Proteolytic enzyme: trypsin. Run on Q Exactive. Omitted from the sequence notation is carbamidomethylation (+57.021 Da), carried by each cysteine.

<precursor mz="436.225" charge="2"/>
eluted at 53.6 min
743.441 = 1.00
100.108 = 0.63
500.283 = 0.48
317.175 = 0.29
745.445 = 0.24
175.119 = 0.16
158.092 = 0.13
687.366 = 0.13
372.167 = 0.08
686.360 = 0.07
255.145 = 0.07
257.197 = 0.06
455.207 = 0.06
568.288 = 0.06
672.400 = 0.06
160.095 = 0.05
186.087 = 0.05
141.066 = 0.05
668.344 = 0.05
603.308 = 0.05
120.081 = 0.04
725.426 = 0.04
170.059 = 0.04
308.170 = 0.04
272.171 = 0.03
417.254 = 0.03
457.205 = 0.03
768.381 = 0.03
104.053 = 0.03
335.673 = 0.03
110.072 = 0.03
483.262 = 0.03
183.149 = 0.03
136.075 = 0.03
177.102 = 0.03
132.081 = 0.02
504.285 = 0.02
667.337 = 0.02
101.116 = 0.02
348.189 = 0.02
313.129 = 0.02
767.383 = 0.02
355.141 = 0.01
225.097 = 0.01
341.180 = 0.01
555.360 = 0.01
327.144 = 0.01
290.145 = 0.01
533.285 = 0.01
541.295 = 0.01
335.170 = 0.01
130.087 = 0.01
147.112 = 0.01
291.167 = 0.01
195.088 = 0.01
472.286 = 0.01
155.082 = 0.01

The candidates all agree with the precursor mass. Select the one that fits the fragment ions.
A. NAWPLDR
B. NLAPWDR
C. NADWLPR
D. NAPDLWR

Which one? A, NAWPLDR. The counts of b and y ions that match are 6 for A, 2 for B, 4 for C and 3 for D.

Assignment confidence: highly likely, 95%
Peak assignments:
500.283 → y4
175.119 → y1
158.092 → a2
372.167 → b3
686.360 → y5
186.087 → b2
355.141 → b3-NH3
290.145 → y2
335.170 → y5-NH3^2